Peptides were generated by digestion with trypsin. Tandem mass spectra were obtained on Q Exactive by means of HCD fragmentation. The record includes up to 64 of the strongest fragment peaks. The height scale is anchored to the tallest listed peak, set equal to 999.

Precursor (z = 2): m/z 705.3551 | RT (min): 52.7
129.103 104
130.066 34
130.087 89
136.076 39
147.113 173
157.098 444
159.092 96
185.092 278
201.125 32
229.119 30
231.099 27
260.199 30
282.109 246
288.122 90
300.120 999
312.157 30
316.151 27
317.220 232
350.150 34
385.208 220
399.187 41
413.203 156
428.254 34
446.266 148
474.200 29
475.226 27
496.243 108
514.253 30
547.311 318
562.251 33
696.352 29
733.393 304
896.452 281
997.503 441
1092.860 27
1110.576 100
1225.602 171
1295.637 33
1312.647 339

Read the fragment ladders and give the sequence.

For the precursor at m/z 705.3551 in charge state 2+, the neutral mass is 1408.696 Da.

Take water plus a proton (19.018) as the start and read the y series from the C-terminus:
y1 147.113: +128.095 = K
y2 260.199: +113.086 = L/I
y3 317.220: +57.021 = G
y4 446.266: +129.046 = E
y5 547.311: +101.045 = T
y6 733.393: +186.082 = W
y7 896.452: +163.059 = Y
y8 997.503: +101.051 = T
y9 1110.576: +113.073 = L/I
y10 1225.602: +115.026 = D
y11 1312.647: +87.045 = S
Difference between MH+ and the last y ion: 97.06 = P

b-ion series, N-terminus onward, starting at 1.007 (a proton):
b2 185.092: +184.085 = a gap that fits P + S (order open)
b3 300.120: +115.028 = D
b4 413.203: +113.083 = L/I
b5 514.253: +101.050 = T

The matched sequence, PSDLTYWTEGLK, has a theoretical mass of 1408.687 Da. The masses do not tell L from I, so that choice is not read from the ladders.

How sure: confident
Matched peaks:
  300.120 b3
  157.098 a2
  997.503 y8
  1312.647 y11
  547.311 y5
  733.393 y6
  896.452 y7
  185.092 b2
  282.109 b3-H2O
  317.220 y3
  385.208 a4
  147.113 y1
  1225.602 y10
  413.203 b4
  446.266 y4
  496.243 b5-H2O
  129.103 y1-H2O
  1110.576 y9
  159.092 imm W
  288.122 int(TEG)
  130.087 y1-NH3
  136.076 imm Y
  428.254 y4-H2O
  350.150 int(YW)
  1295.637 y11-NH3
  201.125 int(DL-CO)
  514.253 b5
  229.119 int(DL)
  260.199 y2
  474.200 int(WTEG)
  696.352 precursor-H2O++
  231.099 int(TE)
  316.151 int(SDL)